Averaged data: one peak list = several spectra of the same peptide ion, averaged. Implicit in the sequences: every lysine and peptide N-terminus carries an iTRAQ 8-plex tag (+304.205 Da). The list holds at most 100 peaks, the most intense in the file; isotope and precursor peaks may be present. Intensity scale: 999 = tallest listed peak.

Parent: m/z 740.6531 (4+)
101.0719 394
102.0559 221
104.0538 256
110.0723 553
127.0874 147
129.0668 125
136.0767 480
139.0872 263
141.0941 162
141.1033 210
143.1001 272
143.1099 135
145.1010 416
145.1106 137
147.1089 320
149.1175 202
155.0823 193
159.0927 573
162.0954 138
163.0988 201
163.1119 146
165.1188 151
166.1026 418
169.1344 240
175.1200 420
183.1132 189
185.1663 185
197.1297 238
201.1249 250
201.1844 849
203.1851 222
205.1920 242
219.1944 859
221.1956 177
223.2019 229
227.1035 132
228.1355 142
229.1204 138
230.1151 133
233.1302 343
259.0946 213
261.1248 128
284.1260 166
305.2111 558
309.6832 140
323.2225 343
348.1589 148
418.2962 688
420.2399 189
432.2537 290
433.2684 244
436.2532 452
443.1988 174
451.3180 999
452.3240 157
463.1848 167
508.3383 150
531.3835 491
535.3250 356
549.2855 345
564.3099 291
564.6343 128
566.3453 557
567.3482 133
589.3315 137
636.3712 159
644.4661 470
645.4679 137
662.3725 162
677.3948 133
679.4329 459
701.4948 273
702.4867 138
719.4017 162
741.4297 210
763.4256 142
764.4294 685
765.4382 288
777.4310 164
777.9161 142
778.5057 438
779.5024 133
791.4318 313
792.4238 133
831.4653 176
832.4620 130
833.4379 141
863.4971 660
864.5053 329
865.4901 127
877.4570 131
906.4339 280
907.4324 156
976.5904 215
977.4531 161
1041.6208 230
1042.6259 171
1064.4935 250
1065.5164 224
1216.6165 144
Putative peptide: MVTQVISTVNDPYSDQVVIDK 99%
Molecular formula: C116[13C]14H215N31[15N]2O42S
Calculated mass: 2958.5833 Da
Share of listed intensity explained: 30%
Bonds covered: 10 of 20
Protein: Cell shape-determining protein MreC (mreC, P16926)
Organism: Escherichia coli
Residues whose order the peaks leave open: S7-V17
Labelled peaks:
101.0719: immonium Q
104.0538: immonium M
136.0767: immonium Y
305.2111: tag ion
348.1589: internal-PYS
436.2532: b1
451.3180: y1
452.3240: y1 isotope
463.1848: internal-DPYS
535.3250: b2
566.3453: y2
567.3482: y2 isotope
636.3712: b3
679.4329: y3
764.4294: b4
765.4382: b4 isotope
778.5057: y4
779.5024: y4 isotope
863.4971: b5
864.5053: b5 isotope
976.5904: b6

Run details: Sample species: Escherichia coli. Fragmentation used: HCD.